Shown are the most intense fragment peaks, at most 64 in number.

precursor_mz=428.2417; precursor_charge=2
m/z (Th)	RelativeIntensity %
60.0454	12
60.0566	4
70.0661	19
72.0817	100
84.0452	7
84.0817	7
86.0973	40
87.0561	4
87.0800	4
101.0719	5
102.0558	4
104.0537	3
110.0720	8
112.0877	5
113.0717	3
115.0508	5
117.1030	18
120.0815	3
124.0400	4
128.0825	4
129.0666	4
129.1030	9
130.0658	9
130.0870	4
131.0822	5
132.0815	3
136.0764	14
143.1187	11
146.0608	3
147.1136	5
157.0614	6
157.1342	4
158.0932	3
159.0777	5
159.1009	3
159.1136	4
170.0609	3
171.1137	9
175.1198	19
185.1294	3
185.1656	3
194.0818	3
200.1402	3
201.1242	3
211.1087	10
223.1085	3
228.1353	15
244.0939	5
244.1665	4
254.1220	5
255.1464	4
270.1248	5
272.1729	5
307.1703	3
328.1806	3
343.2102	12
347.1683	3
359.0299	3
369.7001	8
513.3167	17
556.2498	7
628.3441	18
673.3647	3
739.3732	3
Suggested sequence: VQDGIAPR
Probability: 98%
Modifications: none | Molecular formula: C36H62N12O12 | Calculated mass: 854.4610 Da | Matched intensity: 61% | Backbone bonds with an ion: 5 of 7 | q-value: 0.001 | Source protein: Ubiquitin carboxyl-terminal hydrolase 5 (USP5, P45974) | Protein positions: 408-415 | Organism: Homo sapiens | Neutral mass: 854.469 Da | Cleavage: one end was not made by the enzyme | Order not fixed by the main ion series: V1-Q2, G4-I5
Fragment annotation: 70.0661 (imm(P)) | 72.0817 (imm(V)) | 84.0452 (imm(Q-NH3)) | 86.0973 (imm(L/I)) | 101.0719 (imm(Q)) | 112.0877 (imm(R-NH3)) | 143.1187 (int. GI-CO) | 157.1342 (int. IA-CO) | 158.0932 (y1-NH3) | 171.1137 (int. GI) | 175.1198 (y1) | 185.1294 (int. IA) | 200.1402 (a2) | 211.1087 (b2-NH3) | 228.1353 (b2) | 244.0939 (int. QD) | 255.1464 (y2-NH3) | 272.1729 (y2) | 343.2102 (y3) | 369.7001 (y7-H2O++) | 513.3167 (y5) | 628.3441 (y6) | 739.3732 (y7-NH3)

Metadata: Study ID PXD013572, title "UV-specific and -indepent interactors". Source organism: Homo sapiens. The sample: strain: U2OS Flp-In/T-REx; material: cells, chromatin-enriched fraction; treatment: UV-C irradiation; dose: 20 J/m2; time: 1 h after UV; medium: DMEM with 10% fetal bovine serum. The digest was prepared with trypsin. The mass spectrometer used was Q Exactive, with HCD as the fragmentation method.